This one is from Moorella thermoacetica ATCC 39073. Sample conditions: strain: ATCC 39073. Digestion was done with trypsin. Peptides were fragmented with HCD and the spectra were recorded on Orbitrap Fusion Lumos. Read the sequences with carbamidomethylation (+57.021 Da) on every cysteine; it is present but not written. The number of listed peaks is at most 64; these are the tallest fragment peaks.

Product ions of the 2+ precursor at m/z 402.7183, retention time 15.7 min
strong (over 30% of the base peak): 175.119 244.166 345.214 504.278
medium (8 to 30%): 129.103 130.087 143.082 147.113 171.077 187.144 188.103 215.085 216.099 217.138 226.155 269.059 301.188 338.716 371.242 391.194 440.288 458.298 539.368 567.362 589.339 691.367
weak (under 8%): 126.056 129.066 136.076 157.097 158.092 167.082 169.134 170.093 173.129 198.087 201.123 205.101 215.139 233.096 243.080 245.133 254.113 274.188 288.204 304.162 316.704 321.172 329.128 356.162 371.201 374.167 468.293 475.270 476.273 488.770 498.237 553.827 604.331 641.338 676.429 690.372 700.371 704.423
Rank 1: NTMITPK
Confidence: 0.99
Alternatives: -
Formula: C34H61N9O11S; Explained intensity: 40%; Cleavages seen: 5 of 6; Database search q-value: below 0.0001; Neutral mass: 803.422 Da; Order taken from the database: N1-T2
What each peak is: 129.103 = y_1-H2O; 130.087 = y_1-NH3; 147.113 = y_1; 188.103 = a_2; 198.087 = b_2-H2O; 216.099 = b_2; 226.155 = y_2-H2O; 244.166 = y_2; 329.128 = b_3-H2O; 345.214 = y_3; 440.288 = y_4-H2O; 458.298 = y_4; 589.339 = y_5
Further peaks fit a co-eluting peptide: TLRPVHLSER (3+, m/z 403.23): 175.119 = y_1; 215.139 = b_2; 304.162 = y_2; 371.242 = b_3; 391.194 = y_3; 468.293 = b_4; 504.278 = y_4; 567.362 = b_5; 641.338 = y_5; 704.423 = b_6